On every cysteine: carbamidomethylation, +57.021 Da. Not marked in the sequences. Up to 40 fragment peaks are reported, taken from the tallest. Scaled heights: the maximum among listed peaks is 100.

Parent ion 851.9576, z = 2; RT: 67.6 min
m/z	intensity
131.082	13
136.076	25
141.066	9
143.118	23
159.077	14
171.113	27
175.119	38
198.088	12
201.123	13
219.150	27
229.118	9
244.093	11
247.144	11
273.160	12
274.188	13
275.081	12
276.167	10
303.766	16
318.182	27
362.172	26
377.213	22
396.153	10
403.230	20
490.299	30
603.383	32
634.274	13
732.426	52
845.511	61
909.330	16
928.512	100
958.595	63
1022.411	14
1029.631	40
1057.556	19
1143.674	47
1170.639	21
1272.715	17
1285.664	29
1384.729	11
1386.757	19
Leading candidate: GTGTNENALIEILTTR - very high
Modified residues: none
Share of listed intensity explained: 50%
Backbone bonds with an ion: 13 of 15
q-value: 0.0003
Neutral mass: 1701.901 Da
Order taken from the database: G1-T2, G3-T4
Peak labels:
131.082	13	a2
136.076	25	unknown
141.066	9	b2-H2O
143.118	23	unknown
159.077	14	b2
171.113	27	unknown
175.119	38	y1
198.088	12	b3-H2O
201.123	13	unknown
219.150	27	unknown
229.118	9	unknown
244.093	11	internal NE
247.144	11	unknown
273.160	12	unknown
274.188	13	unknown
275.081	12	unknown
276.167	10	y2
303.766	16	unknown
318.182	27	unknown
362.172	26	unknown
377.213	22	y3
396.153	10	unknown
403.230	20	unknown
490.299	30	y4
603.383	32	y5
634.274	13	unknown
732.426	52	y6
845.511	61	y7
909.330	16	unknown
928.512	100	unknown
958.595	63	y8
1022.411	14	unknown
1029.631	40	y9
1057.556	19	unknown
1143.674	47	y10
1170.639	21	unknown
1272.715	17	y11
1285.664	29	unknown
1384.729	11	unknown
1386.757	19	y12

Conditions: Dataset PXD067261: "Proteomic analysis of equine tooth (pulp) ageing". Species sampled: Equus caballus. Label-free proteomics of horse cheek tooth dental pulp to characterise protein changes with ageing and dental disease. Teeth came from mature adult, old healthy and diseased (apical infection) horses, with old healthy teeth as age-matched controls for disease. Sample conditions: material: dental pulp of cheek tooth; extract: guanidine hydrochloride extract. Enzyme: trypsin. The data come from Q Exactive HF.